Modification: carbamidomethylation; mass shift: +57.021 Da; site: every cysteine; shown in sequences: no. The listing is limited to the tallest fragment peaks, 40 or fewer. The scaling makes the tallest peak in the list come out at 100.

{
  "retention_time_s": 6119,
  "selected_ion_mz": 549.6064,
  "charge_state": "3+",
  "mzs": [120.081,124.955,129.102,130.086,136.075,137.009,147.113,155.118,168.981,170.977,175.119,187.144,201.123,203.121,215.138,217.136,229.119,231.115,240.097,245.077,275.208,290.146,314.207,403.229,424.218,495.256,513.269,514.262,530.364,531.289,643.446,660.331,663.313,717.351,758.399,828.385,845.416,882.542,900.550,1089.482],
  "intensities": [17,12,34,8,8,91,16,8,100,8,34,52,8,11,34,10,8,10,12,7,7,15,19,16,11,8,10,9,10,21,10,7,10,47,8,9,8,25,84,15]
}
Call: TLVMLDEQGEQLDR
Confidence: confident, 99%
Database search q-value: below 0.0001
Measured neutral mass: 1645.797 Da
Order taken from the database: T1-L2, M4-L5, D6-E7
Matched peaks:
y1: 175.119
a2: 187.144
b2: 215.138
y2: 290.146
b3: 314.207
y3: 403.229
y4-17: 514.262
y4: 531.289
y5: 660.331
y6: 717.351
y7-17: 828.385
y7: 845.416
y9: 1089.482

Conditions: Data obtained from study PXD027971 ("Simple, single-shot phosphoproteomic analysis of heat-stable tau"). Species in the dataset: Macaca mulatta and Rattus norvegicus. Recorded for this sample: material: dorsolateral prefrontal cortex; time: 15.5 years of age; age group: young; extract: heat-stable fraction, total lysate (unenriched). Enzymatic digestion was performed using trypsin. Instrument used: Q Exactive.